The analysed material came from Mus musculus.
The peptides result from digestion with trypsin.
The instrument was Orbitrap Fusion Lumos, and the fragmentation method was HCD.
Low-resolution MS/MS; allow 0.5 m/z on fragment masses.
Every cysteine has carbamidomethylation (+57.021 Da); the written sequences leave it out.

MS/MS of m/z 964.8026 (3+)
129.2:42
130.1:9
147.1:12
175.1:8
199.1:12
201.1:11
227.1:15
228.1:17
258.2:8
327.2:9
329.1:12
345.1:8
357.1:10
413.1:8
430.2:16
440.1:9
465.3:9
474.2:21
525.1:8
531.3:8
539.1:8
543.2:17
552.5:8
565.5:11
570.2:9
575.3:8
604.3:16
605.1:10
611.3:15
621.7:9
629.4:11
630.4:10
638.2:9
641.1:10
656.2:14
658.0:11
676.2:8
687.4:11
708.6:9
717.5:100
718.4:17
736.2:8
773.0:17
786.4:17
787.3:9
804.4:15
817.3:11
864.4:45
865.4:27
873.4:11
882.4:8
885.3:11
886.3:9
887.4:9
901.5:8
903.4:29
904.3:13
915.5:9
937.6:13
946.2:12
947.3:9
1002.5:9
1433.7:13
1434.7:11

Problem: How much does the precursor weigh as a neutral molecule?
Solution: Take the m/z, subtract 1.00728, multiply what remains by 3, and you get 2891.386 Da.

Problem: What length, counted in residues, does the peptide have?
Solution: 26 residues.

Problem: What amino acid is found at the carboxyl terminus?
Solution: Lysine [K].

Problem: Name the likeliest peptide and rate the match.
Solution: SEKETTQVVQEAEPESGAQPRPGYFK
Probability correct: 0.99

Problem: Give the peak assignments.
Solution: [(129.2, "y1-H2O"), (147.1, "y1"), (327.2, "b3-H2O"), (345.1, "b3"), (440.1, "y3-NH3"), (474.2, "b4"), (575.3, "b5"), (604.3, "y11++"), (611.3, "y5"), (676.2, "b6"), (717.5, "y13++"), (786.4, "b7-H2O"), (787.3, "b7-H2O 13C"), (804.4, "b7"), (817.3, "y15++"), (864.4, "y7"), (865.4, "y7 13C"), (882.4, "y16++"), (885.3, "b8-H2O"), (903.4, "b8"), (904.3, "b8 13C"), (915.5, "b17++"), (946.2, "y17++"), (1002.5, "b9"), (1433.7, "y13"), (1434.7, "y13 13C")]